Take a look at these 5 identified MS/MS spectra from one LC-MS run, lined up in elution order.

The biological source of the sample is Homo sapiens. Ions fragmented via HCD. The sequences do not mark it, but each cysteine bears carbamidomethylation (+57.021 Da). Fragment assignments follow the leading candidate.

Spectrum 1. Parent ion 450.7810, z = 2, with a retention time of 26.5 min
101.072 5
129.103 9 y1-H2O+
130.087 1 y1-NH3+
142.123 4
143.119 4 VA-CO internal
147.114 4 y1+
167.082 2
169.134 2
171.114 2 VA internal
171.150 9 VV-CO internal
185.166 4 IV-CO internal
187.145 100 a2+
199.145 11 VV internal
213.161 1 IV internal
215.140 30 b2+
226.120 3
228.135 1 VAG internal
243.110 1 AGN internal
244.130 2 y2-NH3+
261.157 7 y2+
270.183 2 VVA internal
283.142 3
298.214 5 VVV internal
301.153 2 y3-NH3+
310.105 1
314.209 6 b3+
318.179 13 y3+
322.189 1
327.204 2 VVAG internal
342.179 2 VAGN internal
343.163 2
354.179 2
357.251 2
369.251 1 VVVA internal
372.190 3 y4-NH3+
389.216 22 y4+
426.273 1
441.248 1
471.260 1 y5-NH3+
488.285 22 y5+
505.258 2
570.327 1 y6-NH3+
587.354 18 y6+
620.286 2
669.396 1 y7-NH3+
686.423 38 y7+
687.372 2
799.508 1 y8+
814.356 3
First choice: TIVVVAGNK (0.99)
Share of listed intensity explained: 90% | Organism: Homo sapiens | Observed mass: 899.547 Da | Residues whose order the peaks leave open: none

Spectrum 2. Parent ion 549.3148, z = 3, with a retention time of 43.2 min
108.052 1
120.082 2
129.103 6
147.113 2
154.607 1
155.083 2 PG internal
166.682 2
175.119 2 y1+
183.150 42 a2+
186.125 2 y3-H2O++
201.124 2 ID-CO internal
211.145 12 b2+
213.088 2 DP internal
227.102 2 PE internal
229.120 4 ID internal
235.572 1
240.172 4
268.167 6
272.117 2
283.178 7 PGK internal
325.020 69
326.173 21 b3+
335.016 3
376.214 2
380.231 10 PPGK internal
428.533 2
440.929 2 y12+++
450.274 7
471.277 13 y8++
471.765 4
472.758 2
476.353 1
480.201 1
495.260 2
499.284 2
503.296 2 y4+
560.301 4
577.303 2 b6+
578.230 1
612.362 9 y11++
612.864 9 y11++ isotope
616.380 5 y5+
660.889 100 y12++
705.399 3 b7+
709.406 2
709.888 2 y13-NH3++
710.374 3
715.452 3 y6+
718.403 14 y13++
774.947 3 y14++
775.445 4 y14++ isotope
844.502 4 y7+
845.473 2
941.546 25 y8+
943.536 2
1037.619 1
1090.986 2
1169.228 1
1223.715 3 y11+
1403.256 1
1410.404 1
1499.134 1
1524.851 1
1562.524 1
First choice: PIDPPGKPEVINITR (0.99)
Share of listed intensity explained: 68% | Organism: Homo sapiens | Observed mass: 1644.923 Da | Residues whose order the peaks leave open: P5-G6, N12-T14

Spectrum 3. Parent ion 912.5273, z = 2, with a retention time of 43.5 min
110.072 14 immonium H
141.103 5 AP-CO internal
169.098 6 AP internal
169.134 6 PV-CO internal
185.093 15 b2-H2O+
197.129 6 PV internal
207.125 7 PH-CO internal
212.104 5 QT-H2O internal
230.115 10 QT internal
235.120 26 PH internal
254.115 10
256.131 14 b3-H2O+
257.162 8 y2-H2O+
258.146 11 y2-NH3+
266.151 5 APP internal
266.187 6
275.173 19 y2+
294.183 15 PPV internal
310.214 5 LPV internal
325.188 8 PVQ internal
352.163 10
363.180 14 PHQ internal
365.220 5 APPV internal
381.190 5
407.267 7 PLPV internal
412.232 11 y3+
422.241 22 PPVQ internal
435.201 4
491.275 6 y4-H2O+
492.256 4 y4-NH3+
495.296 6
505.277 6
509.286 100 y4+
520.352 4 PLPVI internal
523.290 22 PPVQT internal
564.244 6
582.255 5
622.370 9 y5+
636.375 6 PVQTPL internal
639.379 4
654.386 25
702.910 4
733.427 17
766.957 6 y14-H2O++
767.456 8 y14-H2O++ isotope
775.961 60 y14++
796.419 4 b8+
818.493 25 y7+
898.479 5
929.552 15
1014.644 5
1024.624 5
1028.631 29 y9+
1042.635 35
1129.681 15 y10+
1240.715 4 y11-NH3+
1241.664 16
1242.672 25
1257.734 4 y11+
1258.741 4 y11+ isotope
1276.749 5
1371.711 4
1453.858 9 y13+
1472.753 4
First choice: TTAPPVQTPLPVIPHQK (0.99)
Share of listed intensity explained: 71% | Organism: Homo sapiens | Observed mass: 1823.040 Da | Residues whose order the peaks leave open: T1-A3, P5-V6, P9-L10, P11-V12, Q16-K17

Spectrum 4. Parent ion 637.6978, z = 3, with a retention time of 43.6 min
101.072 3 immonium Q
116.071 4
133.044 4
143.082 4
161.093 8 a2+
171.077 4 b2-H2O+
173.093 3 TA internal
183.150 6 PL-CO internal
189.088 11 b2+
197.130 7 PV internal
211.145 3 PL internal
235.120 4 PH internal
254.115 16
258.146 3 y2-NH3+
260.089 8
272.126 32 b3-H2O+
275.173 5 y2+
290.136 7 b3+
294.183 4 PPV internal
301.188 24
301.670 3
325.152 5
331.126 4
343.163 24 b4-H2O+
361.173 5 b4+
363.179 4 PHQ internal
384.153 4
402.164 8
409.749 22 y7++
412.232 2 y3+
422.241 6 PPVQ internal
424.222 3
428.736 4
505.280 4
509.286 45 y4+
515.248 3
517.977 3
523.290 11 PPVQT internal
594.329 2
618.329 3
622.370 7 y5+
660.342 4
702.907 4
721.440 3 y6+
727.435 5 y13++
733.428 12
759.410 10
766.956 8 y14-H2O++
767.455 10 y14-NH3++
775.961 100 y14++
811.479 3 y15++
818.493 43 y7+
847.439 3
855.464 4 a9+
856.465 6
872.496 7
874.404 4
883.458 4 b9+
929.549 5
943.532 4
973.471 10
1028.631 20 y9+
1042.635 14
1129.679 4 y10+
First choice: STTAPPVQTPLPVIPHQK (0.99)
Share of listed intensity explained: 69% | Organism: Homo sapiens | Observed mass: 1910.072 Da | Residues whose order the peaks leave open: S1-T2, P6-Q8, P10-L11, Q17-K18

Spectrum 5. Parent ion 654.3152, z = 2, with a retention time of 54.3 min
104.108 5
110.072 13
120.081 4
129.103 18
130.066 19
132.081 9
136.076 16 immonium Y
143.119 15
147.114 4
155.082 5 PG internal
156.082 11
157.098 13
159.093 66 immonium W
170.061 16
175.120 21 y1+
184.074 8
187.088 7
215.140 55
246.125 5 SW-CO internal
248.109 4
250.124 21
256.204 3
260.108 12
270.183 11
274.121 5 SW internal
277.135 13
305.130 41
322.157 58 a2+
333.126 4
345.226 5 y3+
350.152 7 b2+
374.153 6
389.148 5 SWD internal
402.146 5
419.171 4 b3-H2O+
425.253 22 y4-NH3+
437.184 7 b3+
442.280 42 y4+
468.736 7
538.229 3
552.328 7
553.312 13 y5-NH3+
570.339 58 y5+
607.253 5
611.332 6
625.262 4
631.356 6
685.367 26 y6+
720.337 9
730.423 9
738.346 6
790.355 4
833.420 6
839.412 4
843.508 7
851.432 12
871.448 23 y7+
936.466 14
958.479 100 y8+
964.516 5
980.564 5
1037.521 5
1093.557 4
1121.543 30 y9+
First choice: WYSWDQPGLR (0.99)
Share of listed intensity explained: 54% | Organism: Homo sapiens | Observed mass: 1306.616 Da | Residues whose order the peaks leave open: G8-L9